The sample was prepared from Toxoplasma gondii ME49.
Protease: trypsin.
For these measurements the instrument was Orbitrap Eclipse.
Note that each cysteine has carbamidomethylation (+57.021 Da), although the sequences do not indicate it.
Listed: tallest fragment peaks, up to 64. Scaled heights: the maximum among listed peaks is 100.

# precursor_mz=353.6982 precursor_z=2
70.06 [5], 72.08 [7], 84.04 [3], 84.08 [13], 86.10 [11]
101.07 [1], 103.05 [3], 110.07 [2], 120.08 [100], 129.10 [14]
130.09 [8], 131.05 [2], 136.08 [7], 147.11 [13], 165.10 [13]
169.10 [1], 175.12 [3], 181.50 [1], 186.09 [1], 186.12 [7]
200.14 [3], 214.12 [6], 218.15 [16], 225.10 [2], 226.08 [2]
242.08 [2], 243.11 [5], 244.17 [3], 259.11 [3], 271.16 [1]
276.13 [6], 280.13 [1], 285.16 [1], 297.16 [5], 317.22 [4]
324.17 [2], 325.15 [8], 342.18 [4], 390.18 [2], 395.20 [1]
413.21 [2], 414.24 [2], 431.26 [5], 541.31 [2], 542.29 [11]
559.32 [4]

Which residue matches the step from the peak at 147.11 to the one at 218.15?
They sit 71.04 apart, and that matches alanine (A) (residue mass 71.04).

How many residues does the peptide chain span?
Residues: 7.

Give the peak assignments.
147.11 (y1) | 218.15 (y2) | 243.11 (b3) | 342.18 (b4) | 129.10 (y1-H2O) | 130.09 (y1-NH3) | 200.14 (y2-H2O) | 225.10 (b3-H2O) | 226.08 (b3-NH3) | 324.17 (b4-H2O) | 325.15 (b4-NH3) | 101.07 (a1) | 214.12 (int(GGV)) | 72.08 (imm. V) | 84.04 (imm. Q-NH3) | 84.08 (imm. K-NH3) | 120.08 (imm. F)

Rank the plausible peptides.
QGGVFAK
Probability correct: 0.90

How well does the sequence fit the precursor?
Theoretical m/z = 353.6978, thus error = +1.2 ppm.